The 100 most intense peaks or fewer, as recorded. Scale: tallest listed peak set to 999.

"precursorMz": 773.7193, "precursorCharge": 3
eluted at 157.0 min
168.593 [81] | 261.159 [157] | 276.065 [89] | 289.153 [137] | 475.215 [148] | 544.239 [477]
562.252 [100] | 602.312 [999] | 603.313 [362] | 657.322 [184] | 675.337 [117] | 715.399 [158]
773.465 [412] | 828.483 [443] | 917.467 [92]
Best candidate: [+26.0157]-VYEGSILEADC[+57.0215]DILIPAASEK (confidence 40%) / something else (confidence 60%)
Explained peaks: 261.159 a2, 276.065 int. DC[+57.0215], 289.153 b2, 475.215 b4, 544.239 b5-H2O, 562.252 b5, 602.312 y6, 603.313 y6 13C, 657.322 b6-H2O, 675.337 b6, 715.399 y7, 828.483 y8, 917.467 b8

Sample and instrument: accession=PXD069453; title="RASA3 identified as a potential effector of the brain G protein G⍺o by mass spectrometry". Origin (species): Mus musculus. The digestion used trypsin. The instrument used was Q Exactive Plus.